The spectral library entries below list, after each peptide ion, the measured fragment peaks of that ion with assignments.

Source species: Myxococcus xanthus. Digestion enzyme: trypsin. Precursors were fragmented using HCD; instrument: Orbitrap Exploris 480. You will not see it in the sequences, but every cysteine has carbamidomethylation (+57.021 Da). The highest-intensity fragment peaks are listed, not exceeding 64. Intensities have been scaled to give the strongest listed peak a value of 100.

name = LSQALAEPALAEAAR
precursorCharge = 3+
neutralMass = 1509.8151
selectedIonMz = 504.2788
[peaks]
mz:251.10; i:19
mz:281.05; i:11
mz:282.18; i:8; id:int PAL
mz:283.14; i:15
mz:286.14; i:9
mz:287.13; i:9; id:int SQA
mz:288.20; i:21
mz:299.06; i:14
mz:300.06; i:15
mz:317.19; i:22; id:y_3
mz:367.20; i:7
mz:385.21; i:7; id:int ALAE
mz:390.22; i:15
mz:399.73; i:27; id:y_8(2+)
mz:409.23; i:12
mz:416.04; i:13
mz:446.23; i:41; id:y_4
mz:453.71; i:9
mz:454.21; i:99
mz:470.31; i:6
mz:471.25; i:8
mz:495.28; i:7
mz:513.30; i:9; id:b_5
mz:517.27; i:100; id:y_5
mz:534.25; i:9
mz:551.30; i:6
mz:560.28; i:12
mz:561.31; i:8
mz:584.34; i:11; id:b_6
mz:600.30; i:10
mz:630.36; i:61; id:y_6
mz:644.40; i:32
mz:647.83; i:7
mz:648.32; i:8
mz:649.25; i:6
mz:664.34; i:18
mz:666.32; i:23
mz:680.32; i:15
mz:681.32; i:37
mz:682.33; i:9
mz:690.37; i:7; id:y_14-H2O(2+)
mz:695.37; i:8; id:b_7-H2O
mz:701.40; i:28; id:y_7
mz:709.35; i:11
mz:713.39; i:21; id:b_7
mz:715.37; i:9
mz:735.38; i:22
mz:757.48; i:34
mz:763.40; i:7
mz:766.39; i:8
mz:779.40; i:13
mz:781.40; i:8
mz:794.43; i:8
mz:798.45; i:40; id:y_8
mz:809.36; i:8
mz:810.38; i:50
mz:822.43; i:8
mz:837.43; i:14
mz:865.45; i:12
mz:881.47; i:13; id:b_9
mz:907.41; i:16
mz:908.43; i:10
mz:909.49; i:19
mz:910.48; i:8
Posterior probability: 0.99